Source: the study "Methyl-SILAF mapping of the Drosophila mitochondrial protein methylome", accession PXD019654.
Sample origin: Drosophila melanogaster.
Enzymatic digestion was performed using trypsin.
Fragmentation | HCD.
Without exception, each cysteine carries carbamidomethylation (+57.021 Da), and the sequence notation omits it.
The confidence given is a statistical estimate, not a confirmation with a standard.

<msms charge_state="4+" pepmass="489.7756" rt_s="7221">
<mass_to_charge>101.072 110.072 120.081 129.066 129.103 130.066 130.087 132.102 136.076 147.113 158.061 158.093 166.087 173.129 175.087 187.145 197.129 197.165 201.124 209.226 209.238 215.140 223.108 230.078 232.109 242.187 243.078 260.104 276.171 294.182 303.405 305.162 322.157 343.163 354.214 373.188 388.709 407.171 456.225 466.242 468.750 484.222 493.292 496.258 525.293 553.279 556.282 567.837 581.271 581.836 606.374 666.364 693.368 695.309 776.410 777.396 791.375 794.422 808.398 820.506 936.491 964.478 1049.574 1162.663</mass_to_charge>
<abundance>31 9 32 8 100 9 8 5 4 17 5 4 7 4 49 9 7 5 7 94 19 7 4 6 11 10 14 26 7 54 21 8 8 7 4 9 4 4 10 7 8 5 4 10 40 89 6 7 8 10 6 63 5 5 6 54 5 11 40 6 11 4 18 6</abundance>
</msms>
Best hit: IKLNHTLNDLQIGW[Oxidation]FK (90%)
PTMs: oxidation on W14; Monoisotopic mass: 1955.0629 Da; Observed mass: 1955.073 Da; Order taken from the database: I1-K2, L3-H5, N8-D9
Fragment ions:
immonium Q	101.072
immonium H	110.072
immonium F	120.081
y_1-H2O	129.103
y_1-NH3	130.087
y_1	147.113
int. TL-CO	187.145
int. TL-H2O	197.129
int. TL	215.140
int. ND	230.078
int. GW[Oxidation]-CO	232.109
b_2	242.187
int. GW[Oxidation]	260.104
y_2-H2O	276.171
y_2	294.182
int. LND	343.163
b_6++	354.214
int. IGW[Oxidation]	373.188
int. GW[Oxidation]F	407.171
int. LNHT	466.242
int. KLNH	493.292
y_3	496.258
b_9++	525.293
y_4	553.279
b_10++	581.836
b_5	606.374
y_5	666.364
y_6-NH3	777.396
y_6	794.422
b_7	820.506
b_9	1049.574
b_10	1162.663